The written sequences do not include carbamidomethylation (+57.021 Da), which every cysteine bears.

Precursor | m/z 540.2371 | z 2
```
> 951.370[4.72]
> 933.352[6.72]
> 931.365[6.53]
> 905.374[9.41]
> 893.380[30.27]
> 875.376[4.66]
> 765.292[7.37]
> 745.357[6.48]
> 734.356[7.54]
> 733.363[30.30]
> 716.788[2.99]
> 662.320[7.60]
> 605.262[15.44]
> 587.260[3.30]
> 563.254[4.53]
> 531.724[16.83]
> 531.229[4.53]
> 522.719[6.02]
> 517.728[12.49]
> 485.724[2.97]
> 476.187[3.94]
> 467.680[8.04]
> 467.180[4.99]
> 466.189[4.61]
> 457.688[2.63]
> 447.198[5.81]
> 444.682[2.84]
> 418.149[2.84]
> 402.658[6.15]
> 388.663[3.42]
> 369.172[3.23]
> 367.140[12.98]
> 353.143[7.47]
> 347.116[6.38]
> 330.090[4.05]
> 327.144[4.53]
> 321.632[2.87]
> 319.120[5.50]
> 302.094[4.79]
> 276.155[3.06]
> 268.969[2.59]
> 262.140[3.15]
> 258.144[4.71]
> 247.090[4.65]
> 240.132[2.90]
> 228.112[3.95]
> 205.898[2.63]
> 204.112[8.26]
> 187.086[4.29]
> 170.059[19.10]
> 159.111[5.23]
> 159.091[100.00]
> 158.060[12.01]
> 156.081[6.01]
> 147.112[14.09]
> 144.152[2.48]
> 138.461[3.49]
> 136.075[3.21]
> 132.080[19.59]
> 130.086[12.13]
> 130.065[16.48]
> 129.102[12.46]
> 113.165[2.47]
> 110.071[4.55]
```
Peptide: unknown
Measured neutral mass: 1078.460 Da

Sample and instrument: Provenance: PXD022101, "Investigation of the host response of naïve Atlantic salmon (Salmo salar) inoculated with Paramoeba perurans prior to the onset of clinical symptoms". The specimen is from Salmo salar. Experimental condition: material: blood serum. Cleavage enzyme: trypsin. Data were collected with HCD fragmentation on Q Exactive.